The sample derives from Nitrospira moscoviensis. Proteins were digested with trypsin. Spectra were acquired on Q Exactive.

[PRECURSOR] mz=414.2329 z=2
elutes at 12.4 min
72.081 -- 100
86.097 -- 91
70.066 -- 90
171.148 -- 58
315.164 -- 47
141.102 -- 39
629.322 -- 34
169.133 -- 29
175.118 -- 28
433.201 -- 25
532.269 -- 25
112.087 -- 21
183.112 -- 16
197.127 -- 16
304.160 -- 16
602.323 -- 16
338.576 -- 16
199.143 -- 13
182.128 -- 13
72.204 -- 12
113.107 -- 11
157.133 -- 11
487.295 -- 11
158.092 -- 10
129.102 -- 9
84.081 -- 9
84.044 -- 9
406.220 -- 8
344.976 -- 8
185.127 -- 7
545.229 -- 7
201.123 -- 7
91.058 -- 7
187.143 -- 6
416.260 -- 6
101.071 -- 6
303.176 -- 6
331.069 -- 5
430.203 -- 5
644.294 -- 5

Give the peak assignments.
175.118 (y1); 304.160 (y2); 433.201 (y3); 532.269 (y4); 629.322 (y5); 315.164 (y5(2+)); 199.143 (b2); 158.092 (y1-NH3); 171.148 (a2); 169.133 (internal-VP-CO); 197.127 (internal-VP); 70.066 (immonium P); 72.081 (immonium V); 84.044 (immonium E-H2O); 112.087 (immonium R-NH3)

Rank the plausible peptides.
VVPVEER - firm

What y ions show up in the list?
y1, y2, y3, y4 and y5.

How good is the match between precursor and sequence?
That is an error of -4.4 ppm, since the calculated m/z is 414.2347.